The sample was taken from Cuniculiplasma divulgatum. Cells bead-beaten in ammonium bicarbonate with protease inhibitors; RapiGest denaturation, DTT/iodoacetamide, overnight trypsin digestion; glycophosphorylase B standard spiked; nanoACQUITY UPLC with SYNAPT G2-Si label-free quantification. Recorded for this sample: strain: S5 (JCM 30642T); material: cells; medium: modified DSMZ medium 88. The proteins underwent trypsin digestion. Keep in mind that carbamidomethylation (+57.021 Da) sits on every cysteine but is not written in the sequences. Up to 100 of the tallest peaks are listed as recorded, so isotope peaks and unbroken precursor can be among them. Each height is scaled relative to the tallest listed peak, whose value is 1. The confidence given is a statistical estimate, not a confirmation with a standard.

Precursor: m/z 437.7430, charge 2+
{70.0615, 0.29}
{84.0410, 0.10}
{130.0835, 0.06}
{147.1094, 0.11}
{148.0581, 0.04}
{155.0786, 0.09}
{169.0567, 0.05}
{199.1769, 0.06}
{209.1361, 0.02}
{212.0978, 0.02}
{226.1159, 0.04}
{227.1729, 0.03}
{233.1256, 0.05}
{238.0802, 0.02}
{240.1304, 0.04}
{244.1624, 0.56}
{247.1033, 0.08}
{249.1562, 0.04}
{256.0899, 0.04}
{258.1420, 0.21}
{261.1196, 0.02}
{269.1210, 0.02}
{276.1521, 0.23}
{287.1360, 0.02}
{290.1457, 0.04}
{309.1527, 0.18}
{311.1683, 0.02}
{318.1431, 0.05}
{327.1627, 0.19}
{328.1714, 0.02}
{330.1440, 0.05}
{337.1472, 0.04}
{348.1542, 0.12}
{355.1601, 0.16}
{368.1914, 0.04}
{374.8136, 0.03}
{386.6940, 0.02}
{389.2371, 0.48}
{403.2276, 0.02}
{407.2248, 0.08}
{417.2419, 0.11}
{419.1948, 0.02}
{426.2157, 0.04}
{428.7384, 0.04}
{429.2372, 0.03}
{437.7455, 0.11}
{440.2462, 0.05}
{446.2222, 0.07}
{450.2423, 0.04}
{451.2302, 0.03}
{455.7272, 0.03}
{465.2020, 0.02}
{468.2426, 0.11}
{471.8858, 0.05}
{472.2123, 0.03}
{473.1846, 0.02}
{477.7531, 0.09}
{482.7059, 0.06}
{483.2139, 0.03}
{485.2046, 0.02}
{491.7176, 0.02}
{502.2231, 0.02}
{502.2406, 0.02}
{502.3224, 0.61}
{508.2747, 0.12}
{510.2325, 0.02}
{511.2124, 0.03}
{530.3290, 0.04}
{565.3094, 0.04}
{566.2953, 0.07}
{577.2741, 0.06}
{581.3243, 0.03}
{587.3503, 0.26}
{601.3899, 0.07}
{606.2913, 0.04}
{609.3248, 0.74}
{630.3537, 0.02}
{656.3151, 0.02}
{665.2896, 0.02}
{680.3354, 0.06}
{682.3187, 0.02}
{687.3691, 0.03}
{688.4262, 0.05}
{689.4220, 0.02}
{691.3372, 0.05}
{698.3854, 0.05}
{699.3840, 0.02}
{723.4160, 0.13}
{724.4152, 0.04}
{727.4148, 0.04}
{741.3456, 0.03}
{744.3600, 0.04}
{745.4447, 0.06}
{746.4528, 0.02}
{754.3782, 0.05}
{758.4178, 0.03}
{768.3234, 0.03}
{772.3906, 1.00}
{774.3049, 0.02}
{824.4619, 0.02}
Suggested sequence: EGSVIIEK
Est. probability: 0.90
Modified residues: none; Calculated mass: 873.4807 Da; Precursor error: -10.6 ppm; Cleavages seen: 6 of 7; Precursor neutral mass: 873.471 Da; Order not shown by the fragments: E7-K8
Peak assignments:
- 276.1521: y2
- 389.2371: y3
- 502.3224: y4
- 601.3899: y5
- 688.4262: y6
- 745.4447: y7
- 130.0835: y1-NH3
- 258.1420: y2-H2O
- 256.0899: b3-H2O
- 355.1601: b4-H2O
- 468.2426: b5-H2O
- 581.3243: b6-H2O
- 428.7384: parent-H2O²⁺
- 437.7455: parent²⁺
- 429.2372: parent-H2O²⁺ M+1
- 746.4528: y7 M+1